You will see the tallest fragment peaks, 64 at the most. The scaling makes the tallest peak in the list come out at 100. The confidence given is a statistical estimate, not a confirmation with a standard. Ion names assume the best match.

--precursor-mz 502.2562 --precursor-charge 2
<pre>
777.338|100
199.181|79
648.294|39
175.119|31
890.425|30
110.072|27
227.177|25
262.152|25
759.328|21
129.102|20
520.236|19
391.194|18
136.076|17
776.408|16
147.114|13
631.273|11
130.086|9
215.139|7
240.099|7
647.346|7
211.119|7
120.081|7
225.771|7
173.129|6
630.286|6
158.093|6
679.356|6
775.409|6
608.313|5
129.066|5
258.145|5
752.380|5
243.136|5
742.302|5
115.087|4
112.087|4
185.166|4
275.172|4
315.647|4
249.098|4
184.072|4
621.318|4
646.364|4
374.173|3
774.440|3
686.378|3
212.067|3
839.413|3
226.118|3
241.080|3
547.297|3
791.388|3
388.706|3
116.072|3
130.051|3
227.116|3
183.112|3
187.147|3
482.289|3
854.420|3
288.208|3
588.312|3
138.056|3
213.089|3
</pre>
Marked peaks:
imm R-17: 112.09
y1-17: 158.09
y1: 175.12
a2: 199.18
int(LE-28): 215.14
b2: 227.18
int(LE): 243.14
y2: 262.15
y5-18(2+): 315.65
y3: 391.19
y4: 520.24
y5-18: 630.29
y5-17: 631.27
y5: 648.29
y6-18: 759.33
y6: 777.34
y7: 890.43
Leading candidate: LLEQEESR (prob. 99%)
PTMs: none
Chemical formula: C41H70N12O17
Monoisotopic mass: 1002.4982 Da
Intensity explained: 61%
Backbone bonds with an ion: 7 of 7
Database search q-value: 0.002
Observed mass: 1002.498 Da
Stretches of unproven order: none

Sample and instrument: The protein sample was treated with trypsin for digestion. Fragmentation method: HCD.